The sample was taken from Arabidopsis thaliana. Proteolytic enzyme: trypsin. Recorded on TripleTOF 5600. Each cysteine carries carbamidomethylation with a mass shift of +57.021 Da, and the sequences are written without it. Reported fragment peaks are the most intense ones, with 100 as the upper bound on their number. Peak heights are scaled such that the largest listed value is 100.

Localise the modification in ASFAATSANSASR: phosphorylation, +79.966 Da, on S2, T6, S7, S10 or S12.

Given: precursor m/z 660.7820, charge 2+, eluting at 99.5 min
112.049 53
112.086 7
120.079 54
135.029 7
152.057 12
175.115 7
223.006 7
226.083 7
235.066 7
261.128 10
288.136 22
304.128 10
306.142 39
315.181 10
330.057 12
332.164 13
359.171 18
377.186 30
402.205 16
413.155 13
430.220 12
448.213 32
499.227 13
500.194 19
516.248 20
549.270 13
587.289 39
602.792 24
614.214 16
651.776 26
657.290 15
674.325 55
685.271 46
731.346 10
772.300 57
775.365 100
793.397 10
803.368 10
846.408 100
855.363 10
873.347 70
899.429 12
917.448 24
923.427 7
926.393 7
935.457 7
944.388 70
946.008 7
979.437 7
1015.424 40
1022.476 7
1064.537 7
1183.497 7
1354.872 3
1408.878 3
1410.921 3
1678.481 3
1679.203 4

S12 bears the modification, and the peptide is ASFAATSANSAS[Phospho]R. The modification must be on S12, not on S10, to fit y3 at 413.155 and b11 at 979.437. A fit to y3 at 413.155, y4 at 500.194 and y6 at 685.271 is obtained with S12 and not with S7. Compatible with y4 at 500.194, y6 at 685.271 and y7 at 772.300: S12. Not compatible: T6.

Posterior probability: 0.98
Explained peaks: y1 (175.115), y3 (413.155), y4 (500.194), y6 (685.271), y7 (772.300), y8 (873.347), y9 (944.388), y10 (1015.424), b3 (306.142), b4 (377.186), b5 (448.213), b6 (549.270), b11 (979.437), y3-H3PO4 (315.181), y4-H3PO4 (402.205), y5-H3PO4 (516.248), y6-H3PO4 (587.289), y7-H3PO4 (674.325), y8-H3PO4 (775.365), y9-H3PO4 (846.408), y10-H3PO4 (917.448), b3-H2O (288.136), b4-H2O (359.171), b9-H2O (803.368), p-H2O++ (651.776), immonium R-NH3 (112.086), immonium F (120.079)